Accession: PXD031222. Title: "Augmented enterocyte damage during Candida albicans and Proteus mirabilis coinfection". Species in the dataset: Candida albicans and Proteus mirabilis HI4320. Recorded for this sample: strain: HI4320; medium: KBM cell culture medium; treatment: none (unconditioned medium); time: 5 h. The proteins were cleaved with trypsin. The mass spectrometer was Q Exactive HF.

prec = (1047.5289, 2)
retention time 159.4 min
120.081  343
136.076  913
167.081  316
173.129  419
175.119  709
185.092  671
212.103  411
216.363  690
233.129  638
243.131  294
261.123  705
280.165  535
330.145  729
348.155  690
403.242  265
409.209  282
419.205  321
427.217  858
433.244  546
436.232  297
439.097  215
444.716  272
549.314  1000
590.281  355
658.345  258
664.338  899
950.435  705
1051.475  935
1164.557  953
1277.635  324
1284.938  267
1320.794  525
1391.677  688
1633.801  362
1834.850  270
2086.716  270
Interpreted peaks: 175.119: y1; 436.232: y3; 549.314: y4; 664.338: y5; 950.435: y8; 1051.475: y9; 1164.557: y10; 1277.635: y11; 1391.677: y12; 1633.801: y14; 261.123: b2; 348.155: b3; 590.281: b5; 419.205: y3-NH3; 330.145: b3-H2O; 233.129: a2; 167.081: internal PS-H2O; 185.092: internal PS; 427.217: internal PSIE; 120.081: imm(F); 136.076: imm(Y)
Suggested sequence: YPSIELNLLTGNDDINFR
P(correct): 99%
Competing matches: none
Formula: C93H144N24O31; Theoretical neutral mass: 2093.0429 Da; Intensity explained: 71%; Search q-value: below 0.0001; Precursor neutral mass: 2093.043 Da; Order not shown by the fragments: Y1-P2, G11-D13, N16-F17